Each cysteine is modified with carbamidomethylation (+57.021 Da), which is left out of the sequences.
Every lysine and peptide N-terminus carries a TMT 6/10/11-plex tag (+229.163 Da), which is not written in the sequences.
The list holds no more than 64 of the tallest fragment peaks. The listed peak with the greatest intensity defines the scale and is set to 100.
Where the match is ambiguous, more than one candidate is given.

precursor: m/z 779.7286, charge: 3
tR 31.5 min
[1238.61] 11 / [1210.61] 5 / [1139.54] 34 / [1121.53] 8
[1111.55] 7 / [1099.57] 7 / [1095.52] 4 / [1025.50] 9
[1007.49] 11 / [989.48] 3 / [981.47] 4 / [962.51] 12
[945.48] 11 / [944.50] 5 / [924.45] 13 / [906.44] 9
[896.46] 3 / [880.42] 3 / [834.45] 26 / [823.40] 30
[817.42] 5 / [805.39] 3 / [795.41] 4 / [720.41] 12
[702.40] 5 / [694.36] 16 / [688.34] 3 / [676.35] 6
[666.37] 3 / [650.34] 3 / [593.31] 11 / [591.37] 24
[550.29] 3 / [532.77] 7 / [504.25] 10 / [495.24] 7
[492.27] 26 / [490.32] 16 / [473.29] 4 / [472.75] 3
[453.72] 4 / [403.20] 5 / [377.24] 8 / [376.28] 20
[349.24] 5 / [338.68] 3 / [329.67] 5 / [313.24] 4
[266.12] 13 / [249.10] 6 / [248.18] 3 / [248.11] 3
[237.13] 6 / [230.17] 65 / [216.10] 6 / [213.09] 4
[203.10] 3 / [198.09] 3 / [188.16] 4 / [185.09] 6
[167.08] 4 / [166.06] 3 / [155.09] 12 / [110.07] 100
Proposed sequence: FDTTETTNVHQNETNK
Certainty: 99%
Also possible: none close
Elemental formula: C93[13C]8H159N25[15N]2O36
Monoisotopic mass: 2336.1650 Da
Bonds covered: 15 of 15
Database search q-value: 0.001
Protein match: Uncharacterized protein (PF3D7_0704300, A0A143ZVW7)
Precursor neutral mass: 2336.164 Da
Residues the ladder does not order: none
Peak labels:
  110.07 immonium H
  230.17 whole tag
  1139.54 b8
  823.40 b5
  834.45 y5
  492.27 b2
  591.37 y3
  376.28 y1
  490.32 y2
  694.36 b4
  924.45 b6
  266.12 int(HQ)
  962.51 y6
  720.41 y4
  1238.61 b9
  593.31 b3
  1007.49 b7-18
  945.48 y6-17
  1025.50 b7
  906.44 b6-18
  1121.53 b8-18
  377.24 b1
  1111.55 a8
  1099.57 y7
  676.35 b4-18
  185.09 int(TT-18)
  237.13 int(VH)
  216.10 int(TN)
  702.40 y4-18
  349.24 a1
  944.50 y6-18
  1210.61 a9
  817.42 y5-17
  795.41 a5
  473.29 y2-17
  550.29 y7^2
  896.46 a6
  203.10 int(TT)
  688.34 b10^2
  198.09 int(TN-18)
  472.75 y6-18^2
  805.39 b5-18
  666.37 a4

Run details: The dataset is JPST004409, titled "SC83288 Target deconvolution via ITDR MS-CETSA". The biological source of the sample is Plasmodium falciparum. The sample: run type: fraction series; material: live cells; treatment: SC83288 dose series and vehicle (DMSO); thermal challenge temperature: 37 °C; TMT channels: 10-point SC83288 concentration range and DMSO; fraction: 8. Protease for the digest: trypsin. Acquisition details: instrument Q Exactive, fragmentation HCD.